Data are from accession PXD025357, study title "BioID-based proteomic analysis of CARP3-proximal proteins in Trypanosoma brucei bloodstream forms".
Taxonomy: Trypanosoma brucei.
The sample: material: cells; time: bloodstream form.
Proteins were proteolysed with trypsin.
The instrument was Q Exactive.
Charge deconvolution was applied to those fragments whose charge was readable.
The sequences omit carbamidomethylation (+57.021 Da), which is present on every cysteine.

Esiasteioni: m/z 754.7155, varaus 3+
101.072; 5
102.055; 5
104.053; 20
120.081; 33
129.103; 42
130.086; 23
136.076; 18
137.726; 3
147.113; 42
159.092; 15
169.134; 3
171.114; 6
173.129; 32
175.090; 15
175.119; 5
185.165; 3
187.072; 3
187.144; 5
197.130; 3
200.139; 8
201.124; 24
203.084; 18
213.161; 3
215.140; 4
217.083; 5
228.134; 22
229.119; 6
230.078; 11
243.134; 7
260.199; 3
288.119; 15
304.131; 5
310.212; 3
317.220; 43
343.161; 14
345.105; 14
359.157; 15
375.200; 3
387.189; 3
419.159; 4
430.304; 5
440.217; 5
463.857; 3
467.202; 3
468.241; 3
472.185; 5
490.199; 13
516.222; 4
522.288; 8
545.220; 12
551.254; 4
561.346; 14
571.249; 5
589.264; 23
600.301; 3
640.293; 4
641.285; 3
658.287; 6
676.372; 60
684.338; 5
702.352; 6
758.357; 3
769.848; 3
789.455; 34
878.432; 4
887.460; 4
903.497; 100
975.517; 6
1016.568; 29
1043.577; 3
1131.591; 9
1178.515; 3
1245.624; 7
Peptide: MATDAVLSLDNDLNLDMIGIK
Certainty: 0.99
Other contenders: none close
Mods: none; Calculated monoisotopic mass: 2261.1283 Da; Bond coverage: 15 of 20; Organism: Trypanosoma brucei; Residues whose order the peaks leave open: M1-A2, S8-D12
Ion assignments: y1+ +K 147.113; y2+ +I 260.199; y3+ +G 317.220; y4+ +I 430.304; y5+ +M 561.346; y6+ +D 676.372; y7+ +L 789.455; y8+ +N 903.497; y9+ +L 1016.568; b2+ +MA 203.084; b3+ +T 304.131; b4+ +D 419.159; b5+ +A 490.199; b6+ +V 589.264; b7+ +L 702.352; y1-H2O+ 129.103; y1-NH3+ 130.086; b5-H2O+ 472.185; b6-H2O+ 571.249; b7-H2O+ 684.338; a2+ 175.090; int. AV 171.114; int. LS-CO 173.129; int. VL-CO 185.165; int. DA 187.072; int. LN-CO 200.139; int. LS 201.124; int. VL 213.161; int. TD 217.083; int. LN 228.134; int. LD 229.119; int. DN 230.078; int. ATD 288.119; int. LDN 343.161; int. DND 345.105; int. ATDA 359.157; int. TDAV 387.189; imm. M 104.053